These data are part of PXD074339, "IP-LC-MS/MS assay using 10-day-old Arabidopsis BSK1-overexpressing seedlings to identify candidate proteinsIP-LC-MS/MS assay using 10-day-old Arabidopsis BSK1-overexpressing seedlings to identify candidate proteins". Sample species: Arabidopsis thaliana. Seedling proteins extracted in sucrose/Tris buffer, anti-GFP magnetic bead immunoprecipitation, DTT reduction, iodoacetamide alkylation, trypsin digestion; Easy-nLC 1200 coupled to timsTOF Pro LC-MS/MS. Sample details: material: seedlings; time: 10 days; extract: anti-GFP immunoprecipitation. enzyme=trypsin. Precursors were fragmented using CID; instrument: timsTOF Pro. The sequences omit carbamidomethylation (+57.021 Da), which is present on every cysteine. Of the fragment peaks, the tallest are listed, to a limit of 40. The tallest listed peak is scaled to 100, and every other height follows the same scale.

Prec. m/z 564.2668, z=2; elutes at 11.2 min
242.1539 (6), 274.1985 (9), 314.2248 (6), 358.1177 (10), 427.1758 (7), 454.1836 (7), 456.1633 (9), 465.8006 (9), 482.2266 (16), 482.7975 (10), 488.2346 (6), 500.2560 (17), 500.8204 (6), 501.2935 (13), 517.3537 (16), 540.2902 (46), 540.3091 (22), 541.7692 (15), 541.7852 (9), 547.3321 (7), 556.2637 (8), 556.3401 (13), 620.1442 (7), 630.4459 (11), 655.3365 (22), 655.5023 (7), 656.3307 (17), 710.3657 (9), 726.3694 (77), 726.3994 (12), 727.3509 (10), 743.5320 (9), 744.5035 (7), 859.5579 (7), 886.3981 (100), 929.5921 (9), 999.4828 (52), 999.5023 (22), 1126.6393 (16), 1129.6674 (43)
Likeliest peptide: QLAGDM(ox)HSPR
Match probability: 0.60
What each peak is: 886.3981 y8+, 999.4828 y9+ +L, 242.1539 b2+ +QL